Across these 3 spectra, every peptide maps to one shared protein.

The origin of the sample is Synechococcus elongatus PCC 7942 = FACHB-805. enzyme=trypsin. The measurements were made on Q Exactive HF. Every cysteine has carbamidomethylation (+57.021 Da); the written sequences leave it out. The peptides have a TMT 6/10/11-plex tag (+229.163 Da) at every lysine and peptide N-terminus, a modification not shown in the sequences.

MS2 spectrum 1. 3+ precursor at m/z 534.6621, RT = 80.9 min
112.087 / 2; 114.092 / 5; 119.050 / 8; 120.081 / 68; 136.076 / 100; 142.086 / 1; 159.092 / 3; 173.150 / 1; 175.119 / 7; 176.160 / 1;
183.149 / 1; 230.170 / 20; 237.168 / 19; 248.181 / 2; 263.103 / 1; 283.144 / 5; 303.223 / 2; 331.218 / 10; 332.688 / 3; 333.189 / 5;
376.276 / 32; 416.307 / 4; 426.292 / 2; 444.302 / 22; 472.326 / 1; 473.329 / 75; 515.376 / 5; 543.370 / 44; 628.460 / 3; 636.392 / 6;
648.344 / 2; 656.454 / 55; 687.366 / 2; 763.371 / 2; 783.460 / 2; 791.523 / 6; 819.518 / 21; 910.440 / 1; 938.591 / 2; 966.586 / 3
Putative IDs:
1. TIVLYFYPK	99%
Fragment assignments:
112.087 / 2 "unassigned"; 114.092 / 5 "unassigned"; 119.050 / 8 "unassigned"; 120.081 / 68 "imm F"; 136.076 / 100 "imm Y"; 142.086 / 1 "unassigned"; 159.092 / 3 "unassigned"; 173.150 / 1 "unassigned"; 175.119 / 7 "unassigned"; 176.160 / 1 "unassigned";
183.149 / 1 "unassigned"; 230.170 / 20 "tag ion"; 237.168 / 19 "y2(2+)"; 248.181 / 2 "unassigned"; 263.103 / 1 "unassigned"; 283.144 / 5 "unassigned"; 303.223 / 2 "a1"; 331.218 / 10 "b1"; 332.688 / 3 "unassigned"; 333.189 / 5 "unassigned";
376.276 / 32 "y1"; 416.307 / 4 "a2"; 426.292 / 2 "b2-18"; 444.302 / 22 "b2"; 472.326 / 1 "unassigned"; 473.329 / 75 "y2"; 515.376 / 5 "a3"; 543.370 / 44 "b3"; 628.460 / 3 "a4"; 636.392 / 6 "y3";
648.344 / 2 "unassigned"; 656.454 / 55 "b4"; 687.366 / 2 "unassigned"; 763.371 / 2 "unassigned"; 783.460 / 2 "y4"; 791.523 / 6 "a5"; 819.518 / 21 "b5"; 910.440 / 1 "unassigned"; 938.591 / 2 "a6"; 966.586 / 3 "b6"

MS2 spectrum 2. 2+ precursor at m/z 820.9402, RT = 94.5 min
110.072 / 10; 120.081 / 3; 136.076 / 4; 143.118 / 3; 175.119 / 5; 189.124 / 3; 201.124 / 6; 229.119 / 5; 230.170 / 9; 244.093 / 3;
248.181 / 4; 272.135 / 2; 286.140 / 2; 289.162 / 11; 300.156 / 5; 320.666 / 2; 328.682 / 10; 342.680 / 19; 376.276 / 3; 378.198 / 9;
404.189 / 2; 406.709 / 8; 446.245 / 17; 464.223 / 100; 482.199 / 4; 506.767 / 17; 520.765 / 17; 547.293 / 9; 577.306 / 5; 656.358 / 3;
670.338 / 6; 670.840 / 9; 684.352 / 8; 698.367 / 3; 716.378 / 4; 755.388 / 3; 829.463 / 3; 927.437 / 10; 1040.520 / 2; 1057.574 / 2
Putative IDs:
1. TDTHAGDILADLGL	99%
Fragment assignments:
110.072 / 10 "imm H"; 120.081 / 3 "unassigned"; 136.076 / 4 "unassigned"; 143.118 / 3 "unassigned"; 175.119 / 5 "unassigned"; 189.124 / 3 "y2"; 201.124 / 6 "internal-DI-28"; 229.119 / 5 "internal-DI"; 230.170 / 9 "tag ion"; 244.093 / 3 "internal-AGD";
248.181 / 4 "unassigned"; 272.135 / 2 "unassigned"; 286.140 / 2 "internal-GDI"; 289.162 / 11 "unassigned"; 300.156 / 5 "internal-LAD"; 320.666 / 2 "unassigned"; 328.682 / 10 "unassigned"; 342.680 / 19 "unassigned"; 376.276 / 3 "unassigned"; 378.198 / 9 "unassigned";
404.189 / 2 "unassigned"; 406.709 / 8 "unassigned"; 446.245 / 17 "b2"; 464.223 / 100 "b7(2+)"; 482.199 / 4 "unassigned"; 506.767 / 17 "unassigned"; 520.765 / 17 "b8(2+)"; 547.293 / 9 "b3"; 577.306 / 5 "b9(2+)"; 656.358 / 3 "a4";
670.338 / 6 "b11(2+)"; 670.840 / 9 "b11(2+)+i"; 684.352 / 8 "b4"; 698.367 / 3 "unassigned"; 716.378 / 4 "unassigned"; 755.388 / 3 "b5"; 829.463 / 3 "y8"; 927.437 / 10 "b7"; 1040.520 / 2 "b8"; 1057.574 / 2 "unassigned"

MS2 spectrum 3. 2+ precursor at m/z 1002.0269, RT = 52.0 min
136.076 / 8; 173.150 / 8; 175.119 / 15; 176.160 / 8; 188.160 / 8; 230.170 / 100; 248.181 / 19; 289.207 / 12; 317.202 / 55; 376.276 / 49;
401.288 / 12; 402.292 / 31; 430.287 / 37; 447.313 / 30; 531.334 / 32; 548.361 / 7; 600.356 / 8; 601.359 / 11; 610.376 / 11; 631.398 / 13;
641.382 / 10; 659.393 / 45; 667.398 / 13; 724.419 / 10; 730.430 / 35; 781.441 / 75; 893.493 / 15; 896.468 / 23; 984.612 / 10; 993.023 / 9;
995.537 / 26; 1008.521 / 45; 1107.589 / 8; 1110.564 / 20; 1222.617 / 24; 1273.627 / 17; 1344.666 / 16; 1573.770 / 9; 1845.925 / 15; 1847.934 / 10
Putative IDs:
1. SITQAYDVDGGGYAK	99%
Fragment assignments:
136.076 / 8 "imm Y"; 173.150 / 8 "unassigned"; 175.119 / 15 "unassigned"; 176.160 / 8 "unassigned"; 188.160 / 8 "unassigned"; 230.170 / 100 "tag ion"; 248.181 / 19 "unassigned"; 289.207 / 12 "a1"; 317.202 / 55 "b1"; 376.276 / 49 "y1";
401.288 / 12 "unassigned"; 402.292 / 31 "a2"; 430.287 / 37 "b2"; 447.313 / 30 "y2"; 531.334 / 32 "b3"; 548.361 / 7 "unassigned"; 600.356 / 8 "unassigned"; 601.359 / 11 "unassigned"; 610.376 / 11 "y3"; 631.398 / 13 "a4";
641.382 / 10 "b4-18"; 659.393 / 45 "b4"; 667.398 / 13 "y4"; 724.419 / 10 "y5"; 730.430 / 35 "b5"; 781.441 / 75 "y6"; 893.493 / 15 "b6"; 896.468 / 23 "y7"; 984.612 / 10 "unassigned"; 993.023 / 9 "precursor-18(2+)";
995.537 / 26 "y8"; 1008.521 / 45 "b7"; 1107.589 / 8 "b8"; 1110.564 / 20 "y9"; 1222.617 / 24 "b9"; 1273.627 / 17 "y10"; 1344.666 / 16 "y11"; 1573.770 / 9 "y13"; 1845.925 / 15 "unassigned"; 1847.934 / 10 "unassigned"

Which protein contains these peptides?
thioredoxin-dependent peroxiredoxin (Synpcc7942_2180, Q31L59).

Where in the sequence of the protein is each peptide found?
TIVLYFYPK (31-39), SITQAYDVDGGGYAK (97-111), TDTHAGDILADLGL (132-145).

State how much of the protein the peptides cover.
Together they cover 38 out of 145 residues (26%).